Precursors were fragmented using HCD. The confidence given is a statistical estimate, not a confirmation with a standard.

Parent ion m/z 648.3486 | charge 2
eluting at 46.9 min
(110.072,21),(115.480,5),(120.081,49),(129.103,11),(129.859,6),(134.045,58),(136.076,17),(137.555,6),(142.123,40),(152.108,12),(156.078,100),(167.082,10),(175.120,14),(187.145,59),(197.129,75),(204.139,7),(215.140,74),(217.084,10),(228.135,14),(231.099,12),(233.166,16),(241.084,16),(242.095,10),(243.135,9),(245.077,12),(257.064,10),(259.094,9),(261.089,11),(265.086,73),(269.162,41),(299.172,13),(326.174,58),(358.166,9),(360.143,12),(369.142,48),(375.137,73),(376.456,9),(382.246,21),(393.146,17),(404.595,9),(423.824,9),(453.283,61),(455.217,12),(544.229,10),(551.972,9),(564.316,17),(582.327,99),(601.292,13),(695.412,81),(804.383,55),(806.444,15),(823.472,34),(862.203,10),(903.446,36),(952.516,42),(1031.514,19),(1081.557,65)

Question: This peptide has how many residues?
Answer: It has 11 residues.

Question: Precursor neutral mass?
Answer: 1294.683 Da; that is (m/z − 1.00728) times 2.

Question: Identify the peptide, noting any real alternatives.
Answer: LTEEQIEALLH
Estimated probability: 99%

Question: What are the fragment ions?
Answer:
* 156.078 = y1
* 582.327 = y5
* 695.412 = y6
* 197.129 = b2-H2O
* 215.140 = b2
* 1081.557 = y9
* 453.283 = y4
* 187.145 = a2
* 326.174 = b3-H2O
* 952.516 = y8
* 269.162 = y2
* 823.472 = y7
* 110.072 = H immonium
* 382.246 = y3
* 564.316 = y5-H2O
* 241.084 = internal EE-H2O
* 806.444 = y7-NH3
* 231.099 = internal TE
* 455.217 = b4-H2O
* 360.143 = internal TEE
* 259.094 = internal EE
* 243.135 = internal IE